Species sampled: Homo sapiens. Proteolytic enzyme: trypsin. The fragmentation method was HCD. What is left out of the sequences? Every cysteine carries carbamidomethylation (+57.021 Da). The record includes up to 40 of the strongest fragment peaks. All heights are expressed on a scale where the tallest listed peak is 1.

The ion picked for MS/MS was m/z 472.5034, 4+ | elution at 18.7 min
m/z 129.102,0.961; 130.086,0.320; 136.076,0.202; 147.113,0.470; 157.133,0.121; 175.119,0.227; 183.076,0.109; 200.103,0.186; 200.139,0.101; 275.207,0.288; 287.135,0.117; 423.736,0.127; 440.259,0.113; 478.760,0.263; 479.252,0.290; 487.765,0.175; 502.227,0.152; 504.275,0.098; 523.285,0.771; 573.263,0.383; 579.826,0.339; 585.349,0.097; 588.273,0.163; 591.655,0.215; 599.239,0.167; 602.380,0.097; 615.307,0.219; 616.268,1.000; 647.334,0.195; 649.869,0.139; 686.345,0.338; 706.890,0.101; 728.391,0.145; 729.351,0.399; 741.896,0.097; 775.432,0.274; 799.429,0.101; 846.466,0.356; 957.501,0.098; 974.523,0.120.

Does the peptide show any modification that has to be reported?
Yes. To be listed: carbamylation on the N-terminus.

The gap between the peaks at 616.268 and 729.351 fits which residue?
Measured gap 113.083 versus residue mass 113.084: a match to leucine or isoleucine (L/I).

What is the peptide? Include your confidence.
[Carbamyl]-ASREEILAQAKENEKK - 99%

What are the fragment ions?
147.113 y1, 275.207 y2, 647.334 y5, 775.432 y6, 846.466 y7, 423.736 y7++, 974.523 y8, 487.765 y8++, 523.285 y9++, 579.826 y10++, 591.655 y15+++, 616.268 b5, 729.351 b6, 129.102 y1-H2O, 130.086 y1-NH3, 957.501 y8-NH3, 478.760 y8-H2O++, 479.252 y8-NH3++, 599.239 b5-NH3, 588.273 a5, 200.103 AQ internal, 200.139 AK internal, 502.227 SREE internal

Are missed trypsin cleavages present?
The chain stayed uncut after R3, K11 and K15, which makes 3.

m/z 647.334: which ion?
Assignment for m/z 647.334: y5, i.e. the last 5 residues (ENEKK), charge 1+.

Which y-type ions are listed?
y1, y2, y5, y6, y7, y8, y9, y10 and y15.